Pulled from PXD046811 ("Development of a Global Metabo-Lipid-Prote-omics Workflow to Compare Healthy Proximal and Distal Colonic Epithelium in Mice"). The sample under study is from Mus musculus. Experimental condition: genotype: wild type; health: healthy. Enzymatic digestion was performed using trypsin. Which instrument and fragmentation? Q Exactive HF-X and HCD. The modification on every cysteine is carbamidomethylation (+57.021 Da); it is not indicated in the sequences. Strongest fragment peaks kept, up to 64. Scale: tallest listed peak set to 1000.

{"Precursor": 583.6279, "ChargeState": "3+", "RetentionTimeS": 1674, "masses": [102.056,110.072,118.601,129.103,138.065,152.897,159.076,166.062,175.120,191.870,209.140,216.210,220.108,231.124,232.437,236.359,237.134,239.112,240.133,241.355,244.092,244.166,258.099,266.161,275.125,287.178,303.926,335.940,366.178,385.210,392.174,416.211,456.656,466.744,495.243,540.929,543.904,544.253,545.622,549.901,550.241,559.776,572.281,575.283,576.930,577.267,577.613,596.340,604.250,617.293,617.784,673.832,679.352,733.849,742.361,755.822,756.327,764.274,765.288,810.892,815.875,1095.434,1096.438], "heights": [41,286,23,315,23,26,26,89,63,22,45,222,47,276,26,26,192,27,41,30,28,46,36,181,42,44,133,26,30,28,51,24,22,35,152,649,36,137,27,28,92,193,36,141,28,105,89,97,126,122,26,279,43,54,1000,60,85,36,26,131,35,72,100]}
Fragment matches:
742.36 y12^2
540.93 y13^3
110.07 imm H
673.83 y11^2
559.78 y9^2
266.16 b2
495.24 y12^3
810.89 y13^2
617.29 y10^2
175.12 y1
733.85 y12-NH3^2
287.18 y4^2
102.06 imm E
466.74 y7^2
366.18 HLD internal
385.21 b3-H2O
Peptide matches:
1) KHHLDGETEEERIR (very high, 99%)
Modified residues: none
Formula: C72H117N25O26
Monoisotopic mass: 1747.8602 Da
Share of listed intensity explained: 50%
Cleavages seen: 8 of 13
Taxon: Mus musculus
Precursor neutral mass: 1747.862 Da
Order not fixed by the main ion series: G6-E7, T8-E10, E11-I13